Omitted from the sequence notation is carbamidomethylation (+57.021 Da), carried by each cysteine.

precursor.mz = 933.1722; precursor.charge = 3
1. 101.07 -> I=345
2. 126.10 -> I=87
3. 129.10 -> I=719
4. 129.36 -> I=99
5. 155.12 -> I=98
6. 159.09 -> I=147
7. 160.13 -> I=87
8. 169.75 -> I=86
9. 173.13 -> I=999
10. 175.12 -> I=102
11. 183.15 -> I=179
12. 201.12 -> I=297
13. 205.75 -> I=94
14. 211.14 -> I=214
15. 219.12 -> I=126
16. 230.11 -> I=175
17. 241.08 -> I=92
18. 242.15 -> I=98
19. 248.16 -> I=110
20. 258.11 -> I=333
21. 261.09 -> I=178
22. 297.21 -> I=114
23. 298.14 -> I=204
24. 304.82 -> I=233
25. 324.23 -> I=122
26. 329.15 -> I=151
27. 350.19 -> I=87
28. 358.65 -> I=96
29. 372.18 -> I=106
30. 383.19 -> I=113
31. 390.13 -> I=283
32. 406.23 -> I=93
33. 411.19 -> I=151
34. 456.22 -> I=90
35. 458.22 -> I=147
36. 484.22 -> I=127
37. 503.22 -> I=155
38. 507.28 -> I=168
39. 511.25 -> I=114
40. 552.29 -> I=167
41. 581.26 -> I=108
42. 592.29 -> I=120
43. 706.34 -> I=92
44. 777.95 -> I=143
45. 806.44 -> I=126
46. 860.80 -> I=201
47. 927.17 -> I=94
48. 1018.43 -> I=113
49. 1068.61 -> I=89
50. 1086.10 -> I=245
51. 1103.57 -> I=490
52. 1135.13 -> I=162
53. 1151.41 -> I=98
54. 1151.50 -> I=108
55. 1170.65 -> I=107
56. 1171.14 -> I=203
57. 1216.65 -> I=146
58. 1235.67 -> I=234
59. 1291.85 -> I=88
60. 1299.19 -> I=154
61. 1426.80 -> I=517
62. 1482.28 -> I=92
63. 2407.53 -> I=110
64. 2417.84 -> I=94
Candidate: SLQEAVMEEIIKPILPAEWLTSATK
Chance of being right: 0.90
Mods: none | Calculated mass: 2796.4983 Da | Precursor error: -1.3 ppm | Explained intensity: 58% | Bonds covered: 11 of 24 | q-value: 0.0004 | Organism: Escherichia coli | Order taken from the database: S1-L2, Q3-E4, V6-I11, P13-I14, P16-E18, W19-L20, S22-A23, T24-K25
Fragment assignments: 101.07 imm(Q); 129.10 y1-H2O; 159.09 imm(W); 173.13 a2; 201.12 b2; 248.16 y2; 298.14 int(PAE); 324.23 int(PIL); 329.15 int(QEA); 372.18 int(EEI); 390.13 int(MEE); 406.23 y4; 458.22 b4; 484.22 int(PAEW); 503.22 int(MEEI); 507.28 y5; 511.25 b5-H2O; 552.29 y10++; 777.95 y14++; 806.44 y7; 927.17 parent-H2O+++; 1103.57 y10; 1135.13 y20++; 1170.65 y21++; 1171.14 y21++ iso1; 1216.65 y11; 1299.19 y23++; 1426.80 y13

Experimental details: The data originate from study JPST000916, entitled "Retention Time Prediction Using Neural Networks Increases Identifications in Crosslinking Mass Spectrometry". The sample analysed here came from Escherichia coli. The study develops a neural network (xiRT) to predict chromatographic retention times of crosslinked peptides and uses them to rescore crosslink identifications. Data come from a DSS-crosslinked E. coli lysate separated by SEC, SCX, hSAX and reversed-phase chromatography, and from a crosslinked Fanconi anaemia monoubiquitin ligase complex separated by SCX and reversed phase. Sample details: strain: K-12 BW25113; material: cell lysate (soluble high molecular weight proteome); treatment: crosslinked with disuccinimidyl suberate; extract: SEC fractions pooled, SCX and hSAX fractionation; fraction: SCX 18, hSAX 10. Proteins were cut into peptides with trypsin. Mass spectrometer used: Q Exactive.